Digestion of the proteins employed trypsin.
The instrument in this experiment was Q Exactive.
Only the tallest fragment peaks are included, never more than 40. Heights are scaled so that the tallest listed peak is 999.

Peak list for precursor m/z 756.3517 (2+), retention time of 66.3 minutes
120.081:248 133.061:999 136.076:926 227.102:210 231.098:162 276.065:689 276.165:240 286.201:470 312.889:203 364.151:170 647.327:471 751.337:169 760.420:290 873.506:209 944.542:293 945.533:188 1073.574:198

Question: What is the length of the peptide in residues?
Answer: 12 residues in total.

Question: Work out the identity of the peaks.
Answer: 136.076 -> imm Y, 231.098 -> int ET, 276.065 -> b2, 276.165 -> y2, 364.151 -> int YEA, 647.327 -> y5, 760.420 -> y6, 873.506 -> y7, 944.542 -> y8, 1073.574 -> y9

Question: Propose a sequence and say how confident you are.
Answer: DC[Carbamidomethyl]YEALLELETR, very likely, 90%

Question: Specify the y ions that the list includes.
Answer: y2, y5, y6, y7, y8 and y9.

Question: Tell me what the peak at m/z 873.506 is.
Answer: It is y7 at m/z 873.506: the last 7 residues (LLELETR), charge 1+.

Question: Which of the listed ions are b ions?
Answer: b2.